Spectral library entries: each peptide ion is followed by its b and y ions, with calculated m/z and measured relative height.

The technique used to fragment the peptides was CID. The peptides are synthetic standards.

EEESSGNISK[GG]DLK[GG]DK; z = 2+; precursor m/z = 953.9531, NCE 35
475.167  50 "b4"
504.278  210 "y3"
531.283  10 "y7²⁺"
587.825  20 "y8²⁺"
617.362  330 "y4"
673.357  70 "y10²⁺"
702.318  50 "b12²⁺"
716.873  150 "y11²⁺"
732.389  340 "y5"
733.263  150 "b7"
760.389  370 "y12²⁺"
823.387  30 "b13²⁺"
824.910  330 "y13²⁺"
846.348  160 "b8"
880.900  200 "b14²⁺"
889.432  250 "y14²⁺"
933.380  90 "b9"
974.527  200 "y6"
1061.559  999 "y7"
1174.643  180 "y8"
1175.517  190 "b10"
1288.686  110 "y9"
1290.544  100 "b11"
1345.707  140 "y10"
1403.629  100 "b12"
1432.739  170 "y11"
1519.771  20 "y12"
1645.766  60 "b13"
1648.814  30 "y13"
1760.793  20 "b14"

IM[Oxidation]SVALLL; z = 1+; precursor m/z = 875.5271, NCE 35
348.159  20 "b3"
429.307  40 "y4"
447.227  50 "b4"
518.264  70 "b5"
615.408  70 "y6"
631.348  529 "b6"
744.432  999 "b7"
762.443  60 "y7"

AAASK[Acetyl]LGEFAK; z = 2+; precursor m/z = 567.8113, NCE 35
214.119  70 "b3"
218.150  50 "y2"
276.145  20 "y5²⁺"
301.151  50 "b4"
365.218  250 "y3"
385.706  10 "b8²⁺"
417.740  40 "y7²⁺"
459.240  20 "b9²⁺"
461.256  200 "y8²⁺"
471.256  230 "b5"
494.261  190 "y4"
494.759  180 "b10²⁺"
496.774  999 "y9²⁺"
532.293  120 "y10²⁺"
551.282  819 "y5"
584.340  220 "b6"
641.362  100 "b7"
664.366  639 "y6"
770.404  170 "b8"
834.472  190 "y7"
917.473  120 "b9"
921.504  350 "y8"
988.510  350 "b10"
992.541  190 "y9"

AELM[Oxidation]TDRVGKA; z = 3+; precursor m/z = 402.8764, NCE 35
201.087  200 "b2"
314.171  20 "b3"
323.188  10 "y6²⁺"
373.711  60 "y7²⁺"
374.240  20 "y4"
447.229  190 "y8²⁺"
495.240  40 "b9²⁺"
503.771  999 "y9²⁺"
559.287  20 "b10²⁺"
568.292  120 "y10²⁺"

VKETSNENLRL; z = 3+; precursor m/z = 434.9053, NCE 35
132.102  20 "y1"
228.171  70 "b2"
229.634  10 "b4²⁺"
258.169  40 "y4²⁺"
273.150  20 "b5²⁺"
288.203  170 "y2"
322.690  60 "y5²⁺"
330.172  60 "b6²⁺"
357.213  30 "b3"
379.711  150 "y6²⁺"
394.693  270 "b7²⁺"
401.287  250 "y3"
423.227  999 "y7²⁺"
451.714  80 "b8²⁺"
458.261  70 "b4"
473.751  40 "y8²⁺"
508.256  40 "b9²⁺"
515.330  509 "y4"
538.273  110 "y9²⁺"
545.293  70 "b5"
586.307  110 "b10²⁺"
602.320  190 "y10²⁺"
644.373  130 "y5"
659.336  50 "b6"
758.416  20 "y6"
788.378  20 "b7"

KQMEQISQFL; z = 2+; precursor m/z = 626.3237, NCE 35
257.161  10 "b2"
279.170  360 "y2"
379.697  40 "b6²⁺"
388.201  50 "b3"
407.229  60 "y3"
423.213  10 "b7²⁺"
487.242  80 "b8²⁺"
494.261  340 "y4"
517.244  150 "b4"
560.776  999 "b9²⁺"
607.345  110 "y5"
645.302  110 "b5"
735.404  70 "y6"
758.387  709 "b6"
845.419  130 "b7"
864.446  50 "y7"
973.477  509 "b8"
995.487  20 "y8"
1120.546  30 "b9"

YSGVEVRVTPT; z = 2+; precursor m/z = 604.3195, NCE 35
251.103  80 "b2"
308.124  50 "b3"
401.227  20 "y7²⁺"
407.193  190 "b4"
479.272  20 "y9²⁺"
522.788  20 "y10²⁺"
536.235  180 "b5"
573.336  669 "y5"
635.304  280 "b6"
672.404  490 "y6"
791.405  20 "b7"
801.446  999 "y7"
900.515  60 "y8"
957.536  250 "y9"
1044.568  30 "y10"

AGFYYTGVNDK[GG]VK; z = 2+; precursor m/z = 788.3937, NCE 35
246.181  10 "y2"
276.134  90 "b3"
439.198  130 "b4"
487.767  40 "y8²⁺"
488.319  140 "y3"
569.299  60 "y9²⁺"
602.261  210 "b5"
603.346  150 "y4"
650.830  250 "y10²⁺"
665.807  10 "b11²⁺"
703.309  150 "b6"
715.341  70 "b12²⁺"
717.389  579 "y5"
724.364  180 "y11²⁺"
752.875  70 "y12²⁺"
760.330  110 "b7"
816.457  190 "y6"
859.398  140 "b8"
873.479  849 "y7"
973.441  40 "b9"
974.527  999 "y8"
1088.468  80 "b10"
1137.590  619 "y9"
1300.653  60 "y10"
1330.606  40 "b11"
1429.675  140 "b12"

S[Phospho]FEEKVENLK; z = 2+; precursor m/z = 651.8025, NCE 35
260.197  90 "y2"
315.074  60 "b2"
365.727  20 "y6²⁺"
374.240  320 "y3"
400.665  10 "b6²⁺"
430.248  170 "y7²⁺"
444.117  110 "b3"
465.186  20 "b7²⁺"
494.769  190 "y8²⁺"
503.282  460 "y4"
568.303  999 "y9²⁺"
573.159  160 "b4"
578.750  30 "b9²⁺"
602.351  90 "y5"
701.254  20 "b5"
730.446  470 "y6"
800.323  60 "b6"
859.488  799 "y7"
929.365  100 "b7"
988.531  90 "y8"
1043.408  50 "b8"
1156.492  90 "b9"

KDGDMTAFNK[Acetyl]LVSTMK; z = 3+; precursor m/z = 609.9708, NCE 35
233.620  10 "y4²⁺"
244.129  10 "b2"
278.153  50 "y2"
283.154  10 "y5²⁺"
339.696  50 "y6²⁺"
360.155  20 "b7²⁺"
379.201  370 "y3"
416.178  40 "b4"
424.749  80 "y7²⁺"
433.689  50 "b8²⁺"
466.233  999 "y4"
481.771  150 "y8²⁺"
490.711  60 "b9²⁺"
547.218  120 "b5"
555.305  240 "y9²⁺"
565.301  599 "y5"
575.763  470 "b10²⁺"
590.823  170 "y10²⁺"
632.306  320 "b11²⁺"
641.347  10 "y11²⁺"
648.266  80 "b6"
678.385  480 "y6"
681.840  649 "b12²⁺"
719.303  290 "b7"
725.356  470 "b13²⁺"
764.381  20 "y13²⁺"
775.880  80 "b14²⁺"
792.892  50 "y14²⁺"
841.400  240 "b15²⁺"
848.491  120 "y7"
850.405  60 "y15²⁺"
866.371  100 "b8"
962.534  90 "y8"
980.414  30 "b9"
1109.602  30 "y9"
1150.520  20 "b10"

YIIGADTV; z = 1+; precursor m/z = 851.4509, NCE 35
277.155  40 "b2"
334.161  30 "y3"
390.239  50 "b3"
405.198  180 "y4"
447.260  50 "b4"
462.219  190 "y5"
518.297  310 "b5"
575.304  999 "y6"
633.324  490 "b6"
688.388  40 "y7"
734.372  899 "b7"

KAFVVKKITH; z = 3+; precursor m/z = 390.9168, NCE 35
156.077  70 "y1"
249.655  90 "y4²⁺"
257.124  30 "y2"
313.703  40 "y5²⁺"
363.237  30 "y6²⁺"
370.208  190 "y3"
401.271  40 "b7²⁺"
412.771  30 "y7²⁺"
446.276  20 "b4"
457.813  20 "b8²⁺"
486.305  220 "y8²⁺"
498.303  130 "y4"
508.337  30 "b9²⁺"
521.824  999 "y9²⁺"
545.345  30 "b5"
626.398  40 "y5"
673.440  30 "b6"
725.467  20 "y6"